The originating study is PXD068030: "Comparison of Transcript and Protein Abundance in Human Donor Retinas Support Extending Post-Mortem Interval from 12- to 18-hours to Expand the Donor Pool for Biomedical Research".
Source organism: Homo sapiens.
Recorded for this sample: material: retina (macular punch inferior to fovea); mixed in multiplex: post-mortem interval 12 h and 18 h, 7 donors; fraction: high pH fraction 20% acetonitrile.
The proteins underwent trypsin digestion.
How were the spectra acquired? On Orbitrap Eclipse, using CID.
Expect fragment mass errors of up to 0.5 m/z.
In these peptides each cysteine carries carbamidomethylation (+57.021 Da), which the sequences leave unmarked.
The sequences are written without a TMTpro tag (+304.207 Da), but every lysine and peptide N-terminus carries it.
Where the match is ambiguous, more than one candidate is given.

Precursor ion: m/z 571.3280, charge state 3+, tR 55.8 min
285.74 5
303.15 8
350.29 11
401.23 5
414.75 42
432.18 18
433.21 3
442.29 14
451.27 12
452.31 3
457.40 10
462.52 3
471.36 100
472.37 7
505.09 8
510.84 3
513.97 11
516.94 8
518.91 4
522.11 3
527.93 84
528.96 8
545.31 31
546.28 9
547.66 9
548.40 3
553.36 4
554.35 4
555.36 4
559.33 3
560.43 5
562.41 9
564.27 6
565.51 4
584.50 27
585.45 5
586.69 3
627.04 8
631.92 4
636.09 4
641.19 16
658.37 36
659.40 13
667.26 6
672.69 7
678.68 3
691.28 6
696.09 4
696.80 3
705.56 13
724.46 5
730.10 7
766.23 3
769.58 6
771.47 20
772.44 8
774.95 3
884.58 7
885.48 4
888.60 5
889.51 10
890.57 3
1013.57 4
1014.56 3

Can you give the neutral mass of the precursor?
1710.962 Da. Working: subtract the proton mass 1.00728 from the m/z, then multiply by 3.

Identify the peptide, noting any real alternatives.
- HQEELLLLEQR (99%)

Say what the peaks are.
[(303.15, "y2"), (350.29, "b3++"), (414.75, "b4++"), (432.18, "y3"), (433.21, "y3 iso1"), (442.29, "b1"), (471.36, "b5++"), (527.93, "b6++"), (545.31, "y4"), (546.28, "y4 iso1"), (584.50, "b7++"), (627.04, "y10-H2O++"), (641.19, "b8++"), (658.37, "y5"), (659.40, "y5 iso1"), (705.56, "b9++"), (769.58, "b10++"), (771.47, "y6"), (772.44, "y6 iso1"), (884.58, "y7"), (885.48, "y7 iso1"), (1013.57, "y8"), (1014.56, "y8 iso1")]

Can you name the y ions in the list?
y2, y3, y4, y5, y6, y7 and y8.

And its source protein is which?
Coiled-coil domain-containing protein 177 (CCDC177, Q9NQR7), residues 349 to 359.